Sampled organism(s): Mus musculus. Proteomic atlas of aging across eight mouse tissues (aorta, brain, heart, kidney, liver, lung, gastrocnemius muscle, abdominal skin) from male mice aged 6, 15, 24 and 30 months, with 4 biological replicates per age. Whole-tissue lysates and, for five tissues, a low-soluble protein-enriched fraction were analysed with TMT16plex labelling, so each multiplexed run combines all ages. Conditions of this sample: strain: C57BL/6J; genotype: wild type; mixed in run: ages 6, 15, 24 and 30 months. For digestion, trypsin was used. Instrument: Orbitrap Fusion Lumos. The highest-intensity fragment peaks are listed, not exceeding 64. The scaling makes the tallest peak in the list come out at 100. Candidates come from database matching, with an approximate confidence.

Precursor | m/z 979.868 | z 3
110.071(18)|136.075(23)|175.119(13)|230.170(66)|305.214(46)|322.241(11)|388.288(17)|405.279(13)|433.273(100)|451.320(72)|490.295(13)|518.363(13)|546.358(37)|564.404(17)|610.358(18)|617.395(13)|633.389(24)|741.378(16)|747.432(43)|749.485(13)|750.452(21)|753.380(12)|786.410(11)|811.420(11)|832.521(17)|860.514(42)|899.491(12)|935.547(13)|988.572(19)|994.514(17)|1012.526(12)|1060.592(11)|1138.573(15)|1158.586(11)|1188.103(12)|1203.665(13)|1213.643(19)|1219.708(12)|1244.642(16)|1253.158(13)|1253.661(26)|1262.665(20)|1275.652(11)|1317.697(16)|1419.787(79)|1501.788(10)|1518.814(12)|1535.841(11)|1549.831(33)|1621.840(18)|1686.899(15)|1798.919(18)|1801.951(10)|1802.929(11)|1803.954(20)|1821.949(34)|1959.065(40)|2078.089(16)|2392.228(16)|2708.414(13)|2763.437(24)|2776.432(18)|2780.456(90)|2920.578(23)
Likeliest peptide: [TMTpro]-QISNLQQSISDAEQRGENALK[TMTpro] (99%)
Modified residues: a TMTpro tag on the N-terminus and a TMTpro tag on K21
Elemental formula: C111[13C]14H211N33[15N]4O43
Theoretical neutral mass: 2936.5813 Da
Bonds covered: 15 of 20
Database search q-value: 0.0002
Measured neutral mass: 2936.582 Da
Annotation:
m/z 305.214: cleaved tag
m/z 405.279: a1
m/z 433.273: b1
m/z 451.320: y1
m/z 518.363: a2
m/z 546.358: b2
m/z 564.404: y2
m/z 610.358: y8(2+)
m/z 633.389: b3
m/z 747.432: b4
m/z 749.485: y4
m/z 811.420: y12(2+)
m/z 832.521: a5
m/z 860.514: b5
m/z 935.547: y6
m/z 988.572: b6
m/z 1188.103: y19-NH3(2+)
m/z 1203.665: b8
m/z 1219.708: y8
m/z 1244.642: y20-NH3(2+)
m/z 1253.158: y20(2+)
m/z 1253.661: y20(2+) isotope
m/z 1419.787: y10
m/z 1501.788: b11-NH3
m/z 1518.814: b11
m/z 1621.840: y12
m/z 1803.954: y14-H2O
m/z 1821.949: y14
m/z 2078.089: y16
m/z 2392.228: y19